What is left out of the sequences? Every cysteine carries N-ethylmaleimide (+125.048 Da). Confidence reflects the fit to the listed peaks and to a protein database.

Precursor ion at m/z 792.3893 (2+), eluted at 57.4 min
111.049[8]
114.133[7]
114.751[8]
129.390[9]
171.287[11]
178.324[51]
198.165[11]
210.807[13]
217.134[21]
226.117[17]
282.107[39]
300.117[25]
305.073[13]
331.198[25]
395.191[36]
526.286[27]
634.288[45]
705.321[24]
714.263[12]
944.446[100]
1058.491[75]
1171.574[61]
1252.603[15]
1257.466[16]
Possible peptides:
#1 DPSIINPAAAPMSN(deam)GK (moderate, 75%)
#2 something unlisted (very low, 25%)
Neutral mass: 1582.764 Da
Annotated peaks: 282.107 b3-H2O; 300.117 b3; 395.191 b4-H2O; 526.286 b5; 634.288 y6; 705.321 y7; 944.446 y10; 1058.491 y11; 1171.574 y12

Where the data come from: The study's record names Yarrowia lipolytica and Rhodotorula toruloides. Conditions of this sample: strain: IFO0880; material: cells; method: label-free data-dependent acquisition, Orbitrap Fusion Lumos. The proteins were cleaved with trypsin. Fragmented using HCD.